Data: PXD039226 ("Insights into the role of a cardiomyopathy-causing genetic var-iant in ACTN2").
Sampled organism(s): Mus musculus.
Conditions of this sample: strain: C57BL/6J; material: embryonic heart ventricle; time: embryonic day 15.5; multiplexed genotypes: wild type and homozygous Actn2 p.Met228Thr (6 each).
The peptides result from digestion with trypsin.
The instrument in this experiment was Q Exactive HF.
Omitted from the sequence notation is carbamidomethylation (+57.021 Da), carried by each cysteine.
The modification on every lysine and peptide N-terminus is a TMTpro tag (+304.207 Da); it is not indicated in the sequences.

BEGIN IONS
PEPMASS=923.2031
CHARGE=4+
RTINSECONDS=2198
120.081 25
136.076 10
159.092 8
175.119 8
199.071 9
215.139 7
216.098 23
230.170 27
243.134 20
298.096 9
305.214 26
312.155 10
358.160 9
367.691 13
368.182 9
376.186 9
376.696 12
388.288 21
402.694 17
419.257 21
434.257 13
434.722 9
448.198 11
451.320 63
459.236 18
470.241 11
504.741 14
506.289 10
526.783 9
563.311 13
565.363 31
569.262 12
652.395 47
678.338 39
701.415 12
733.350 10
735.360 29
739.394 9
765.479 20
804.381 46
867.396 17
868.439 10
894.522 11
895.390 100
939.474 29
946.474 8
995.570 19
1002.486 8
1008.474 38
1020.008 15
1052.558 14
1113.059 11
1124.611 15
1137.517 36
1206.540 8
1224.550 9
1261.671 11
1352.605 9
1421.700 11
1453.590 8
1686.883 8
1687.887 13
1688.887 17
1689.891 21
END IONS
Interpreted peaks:
451.320  y1
565.363  y2
652.395  y3
765.479  y4
894.522  y5
995.570  y6
1124.611  y7
1261.671  y8
1421.700  y9
946.474  y13 2+
1020.008  y14 2+
1113.059  y16 2+
419.257  b1
506.289  b2
563.311  b3
678.338  b4
735.360  b5
895.390  b6
1008.474  b7
1137.517  b8
1224.550  b9
1352.605  b10
1206.540  b9-H2O
867.396  a6
215.139  LE-CO internal
216.098  SQ internal
243.134  LE internal
298.096  CH internal
358.160  LDE internal
376.186  FLD internal
120.081  imm(F)
305.214  cleaved tag
Peptide matches: {"NSGDGCLESQLSVFLDEICHETELSNK": "high, 99%"}
Elemental formula: C143[13C]14H251N37[15N]4O56S2
Calculated monoisotopic mass: 3688.7846 Da
Bond coverage: 22 of 26
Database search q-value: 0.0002
Protein match: Alpha-fetoprotein (Afp, P02772)